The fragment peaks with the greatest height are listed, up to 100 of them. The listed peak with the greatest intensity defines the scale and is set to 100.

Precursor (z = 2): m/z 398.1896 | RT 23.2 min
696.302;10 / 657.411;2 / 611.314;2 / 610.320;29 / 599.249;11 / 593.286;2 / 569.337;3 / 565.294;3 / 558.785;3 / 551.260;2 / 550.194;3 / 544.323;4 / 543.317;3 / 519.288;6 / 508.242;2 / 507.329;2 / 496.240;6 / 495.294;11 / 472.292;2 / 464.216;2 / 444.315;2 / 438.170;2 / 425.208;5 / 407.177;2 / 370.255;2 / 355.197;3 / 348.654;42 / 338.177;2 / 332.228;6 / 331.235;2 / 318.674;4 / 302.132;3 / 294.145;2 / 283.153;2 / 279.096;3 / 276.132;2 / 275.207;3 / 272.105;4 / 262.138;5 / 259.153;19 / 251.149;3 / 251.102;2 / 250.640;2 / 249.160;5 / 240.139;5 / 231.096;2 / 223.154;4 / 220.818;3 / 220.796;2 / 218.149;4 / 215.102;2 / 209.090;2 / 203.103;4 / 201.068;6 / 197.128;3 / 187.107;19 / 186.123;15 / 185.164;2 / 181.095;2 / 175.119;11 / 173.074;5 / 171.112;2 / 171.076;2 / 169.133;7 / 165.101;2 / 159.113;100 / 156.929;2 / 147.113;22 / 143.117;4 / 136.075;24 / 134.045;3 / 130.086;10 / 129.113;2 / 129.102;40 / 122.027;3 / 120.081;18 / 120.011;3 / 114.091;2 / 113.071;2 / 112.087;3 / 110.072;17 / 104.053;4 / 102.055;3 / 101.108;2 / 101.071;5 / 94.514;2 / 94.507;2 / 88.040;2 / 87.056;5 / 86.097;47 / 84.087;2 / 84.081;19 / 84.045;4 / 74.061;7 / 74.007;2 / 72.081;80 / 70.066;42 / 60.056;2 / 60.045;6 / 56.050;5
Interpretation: VPCAYDK, high
Modified residues: none
Formula: C35H54N8O11S
Monoisotopic mass: 794.3633 Da
Precursor error: +1.7 ppm
Intensity explained: 40%
Bonds covered: 5 of 6
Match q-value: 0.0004
Protein match: Crk-like protein (CRKL, P46109)
Organism: Homo sapiens
Peak assignments: 147.113 y1+, 262.138 y2+, 496.240 y4+, 599.249 y5+, 696.302 y6+, 348.654 y6++, 197.128 b2+, 129.102 y1-H2O+, 130.086 y1-NH3+, 169.133 a2+, 272.105 int PCA, 550.194 int PCAYD, 70.066 immonium P, 72.081 immonium V, 84.081 immonium K-NH3, 88.040 immonium D, 101.108 immonium K, 136.075 immonium Y

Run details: The sample originates from Homo sapiens. The sample: strain: HEK293; material: cell lysate; extract: GFP-Trap affinity pull-down. Digested with trypsin. Acquisition details: instrument Q Exactive HF-X, fragmentation HCD.